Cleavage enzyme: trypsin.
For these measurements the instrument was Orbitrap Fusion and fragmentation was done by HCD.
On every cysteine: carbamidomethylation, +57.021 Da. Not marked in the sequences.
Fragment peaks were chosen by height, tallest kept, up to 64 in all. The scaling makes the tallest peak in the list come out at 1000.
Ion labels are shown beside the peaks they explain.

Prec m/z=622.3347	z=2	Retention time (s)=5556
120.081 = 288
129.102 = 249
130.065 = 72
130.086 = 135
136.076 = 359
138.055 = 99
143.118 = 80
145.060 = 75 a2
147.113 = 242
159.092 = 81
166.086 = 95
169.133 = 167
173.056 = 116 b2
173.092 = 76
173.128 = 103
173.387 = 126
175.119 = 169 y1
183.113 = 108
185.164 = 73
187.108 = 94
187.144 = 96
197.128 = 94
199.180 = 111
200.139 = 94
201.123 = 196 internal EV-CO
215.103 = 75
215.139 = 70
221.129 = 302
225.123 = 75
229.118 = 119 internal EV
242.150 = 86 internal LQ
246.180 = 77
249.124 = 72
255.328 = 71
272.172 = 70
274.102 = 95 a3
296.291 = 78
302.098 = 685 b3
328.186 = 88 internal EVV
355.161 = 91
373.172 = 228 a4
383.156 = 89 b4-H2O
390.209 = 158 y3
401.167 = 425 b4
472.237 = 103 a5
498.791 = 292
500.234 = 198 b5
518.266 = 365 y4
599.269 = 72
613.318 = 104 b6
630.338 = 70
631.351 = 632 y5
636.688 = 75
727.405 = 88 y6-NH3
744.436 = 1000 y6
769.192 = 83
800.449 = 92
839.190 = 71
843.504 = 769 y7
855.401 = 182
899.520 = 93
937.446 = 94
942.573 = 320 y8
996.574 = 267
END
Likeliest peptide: DGEVVLLQNTR (0.99)
Calculated monoisotopic mass: 1242.6568 Da | Explained intensity: 54% | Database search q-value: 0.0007 | Stretches of unproven order: D1-G2, N9-T10